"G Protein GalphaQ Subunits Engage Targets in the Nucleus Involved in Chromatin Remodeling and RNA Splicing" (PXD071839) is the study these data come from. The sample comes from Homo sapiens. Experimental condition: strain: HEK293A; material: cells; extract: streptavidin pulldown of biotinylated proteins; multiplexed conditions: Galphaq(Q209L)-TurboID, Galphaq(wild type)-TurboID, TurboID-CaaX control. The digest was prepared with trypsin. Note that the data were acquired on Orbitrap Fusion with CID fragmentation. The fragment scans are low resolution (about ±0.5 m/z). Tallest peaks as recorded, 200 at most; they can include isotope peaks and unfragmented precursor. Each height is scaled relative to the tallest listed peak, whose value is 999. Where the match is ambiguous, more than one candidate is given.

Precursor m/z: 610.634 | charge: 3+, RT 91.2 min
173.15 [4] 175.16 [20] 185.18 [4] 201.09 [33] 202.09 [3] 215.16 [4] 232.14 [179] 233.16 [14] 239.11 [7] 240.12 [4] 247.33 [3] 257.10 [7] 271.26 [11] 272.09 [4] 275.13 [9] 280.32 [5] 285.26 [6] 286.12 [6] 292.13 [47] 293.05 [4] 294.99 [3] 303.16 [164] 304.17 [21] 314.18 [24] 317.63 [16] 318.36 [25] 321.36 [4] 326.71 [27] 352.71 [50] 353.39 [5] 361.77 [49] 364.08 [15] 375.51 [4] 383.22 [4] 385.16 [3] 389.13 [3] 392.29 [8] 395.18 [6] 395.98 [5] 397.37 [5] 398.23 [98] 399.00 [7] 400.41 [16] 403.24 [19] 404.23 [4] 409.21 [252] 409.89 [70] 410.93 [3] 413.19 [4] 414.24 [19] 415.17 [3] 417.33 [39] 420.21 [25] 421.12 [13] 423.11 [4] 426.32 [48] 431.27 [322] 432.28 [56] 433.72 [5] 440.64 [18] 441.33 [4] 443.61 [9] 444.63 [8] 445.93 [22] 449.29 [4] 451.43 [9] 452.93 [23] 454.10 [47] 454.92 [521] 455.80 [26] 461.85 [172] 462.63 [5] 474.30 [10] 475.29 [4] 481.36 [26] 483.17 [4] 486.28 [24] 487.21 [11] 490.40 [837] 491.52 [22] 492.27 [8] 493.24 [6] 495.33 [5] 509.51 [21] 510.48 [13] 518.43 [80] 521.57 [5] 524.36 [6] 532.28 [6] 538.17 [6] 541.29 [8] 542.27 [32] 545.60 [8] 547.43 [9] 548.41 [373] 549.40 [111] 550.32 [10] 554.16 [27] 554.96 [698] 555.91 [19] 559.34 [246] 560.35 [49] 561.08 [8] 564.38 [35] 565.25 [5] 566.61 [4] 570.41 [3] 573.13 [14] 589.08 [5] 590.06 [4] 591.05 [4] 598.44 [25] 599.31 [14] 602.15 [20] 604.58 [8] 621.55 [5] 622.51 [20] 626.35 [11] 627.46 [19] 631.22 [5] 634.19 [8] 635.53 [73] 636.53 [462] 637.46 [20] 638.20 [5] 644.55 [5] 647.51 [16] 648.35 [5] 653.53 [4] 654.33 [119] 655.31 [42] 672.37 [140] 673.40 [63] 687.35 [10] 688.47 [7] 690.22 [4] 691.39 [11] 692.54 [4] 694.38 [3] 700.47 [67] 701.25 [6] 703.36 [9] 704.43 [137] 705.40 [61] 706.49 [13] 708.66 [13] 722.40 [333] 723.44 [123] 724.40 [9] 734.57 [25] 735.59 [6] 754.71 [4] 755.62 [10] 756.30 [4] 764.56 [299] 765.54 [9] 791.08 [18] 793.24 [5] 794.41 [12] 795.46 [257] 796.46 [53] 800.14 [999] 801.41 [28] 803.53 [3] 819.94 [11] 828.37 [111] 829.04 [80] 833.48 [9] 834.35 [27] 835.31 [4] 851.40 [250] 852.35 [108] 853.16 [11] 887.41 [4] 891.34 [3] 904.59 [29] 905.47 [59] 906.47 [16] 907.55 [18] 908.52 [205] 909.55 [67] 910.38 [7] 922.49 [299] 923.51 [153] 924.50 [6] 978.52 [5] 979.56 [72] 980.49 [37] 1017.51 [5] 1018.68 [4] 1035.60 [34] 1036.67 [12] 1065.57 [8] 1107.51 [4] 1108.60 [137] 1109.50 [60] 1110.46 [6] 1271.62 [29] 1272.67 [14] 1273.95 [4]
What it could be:
#1 [TMTpro]-SGDAC[Carbamidomethyl]IAEYQQAGR - very strong, 99%
Elemental formula: C69[13C]7H121N21[15N]2O27S
Bond coverage: 11 of 13
Source protein: Bifunctional ligase/repressor BirA (birA, P06709)
Residues: 103-116
Species: Escherichia coli
Observed mass: 1828.880 Da
Residues the ladder does not order: S1-D3
Explained peaks: 800.14 [b(12)++], 490.40 [b(7)++], 554.96 [b(8)++], 454.92 [b(6)++], 636.53 [b(9)++], 722.40 [y(6)], 431.27 [y(4)], 764.56 [b(11)++], 922.49 [y(8)], 795.46 [b(5)], 851.40 [y(7)], 559.34 [y(5)], 908.52 [b(6)], 232.14 [y(2)], 461.85 [y(8)++], 303.16 [y(3)], 923.51 [y(8) iso1], 704.43 [y(6)-H2O], 1108.60 [b(8)], 723.44 [y(6) iso1], 828.37 [b(13)++], 852.35 [y(7) iso1], 398.23 [b(5)++], 518.43 [y(9)++], 979.56 [b(7)], 700.47 [b(10)++], 909.55 [b(6) iso1], 1109.50 [b(8) iso1], 905.47 [y(8)-NH3], 432.28 [y(4) iso1], 796.46 [b(5) iso1], 361.77 [y(6)++], 560.35 [y(5) iso1], 426.32 [y(7)++], 980.49 [b(7) iso1], 564.38 [b(3)], 1035.60 [y(9)], 542.27 [y(5)-NH3], 1271.62 [b(9)], 481.36 [b(7)-H2O++], 598.44 [y(10)++], 175.16 [y(1)], 906.47 [y(8)-NH3 iso1], 1272.67 [b(9) iso1], 1036.67 [y(9) iso1], 565.25 [b(3) iso1]